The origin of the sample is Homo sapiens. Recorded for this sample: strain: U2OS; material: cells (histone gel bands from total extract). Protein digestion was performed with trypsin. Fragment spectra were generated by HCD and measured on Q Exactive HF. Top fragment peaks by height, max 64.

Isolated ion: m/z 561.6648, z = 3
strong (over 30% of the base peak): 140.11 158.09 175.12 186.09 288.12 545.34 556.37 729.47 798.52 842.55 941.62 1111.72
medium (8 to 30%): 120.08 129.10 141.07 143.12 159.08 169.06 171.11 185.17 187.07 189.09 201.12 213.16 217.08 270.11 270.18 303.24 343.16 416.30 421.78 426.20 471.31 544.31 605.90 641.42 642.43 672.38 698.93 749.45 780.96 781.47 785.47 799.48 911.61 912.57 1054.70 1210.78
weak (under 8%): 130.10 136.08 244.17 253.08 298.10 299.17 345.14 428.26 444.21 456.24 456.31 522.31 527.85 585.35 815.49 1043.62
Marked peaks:
y1+	175.12
y3+	416.30
y4+	545.34
y5+	729.47
y6+	842.55
y6++	421.78
y7+	941.62
y7++	471.31
y8+	1054.70
y8++	527.85
y9+	1111.72
y9++	556.37
y10+	1210.78
y10++	605.90
y11++	641.42
y12++	698.93
y13++	749.45
b2+	186.09
b2-NH3+	169.06
b3-NH3+	270.11
a2+	158.09
int(AV-CO)	143.12
int(DA-CO)	159.08
int(AV)	171.11
int(IV-CO)	185.17
int(DA)	187.07
int(TD-CO)	189.09
int(IV)	213.16
int(TD)	217.08
int(VGI)	270.18
int(ATD)	288.12
int(DAVG)	343.16
First choice: NATDAVGIVLK(prop)ELKR - 90%
PTMs: propionylation on K11
Formula: C74H131N21O23
Error: -0.1 ppm
Organism: Homo sapiens
Observed mass: 1681.973 Da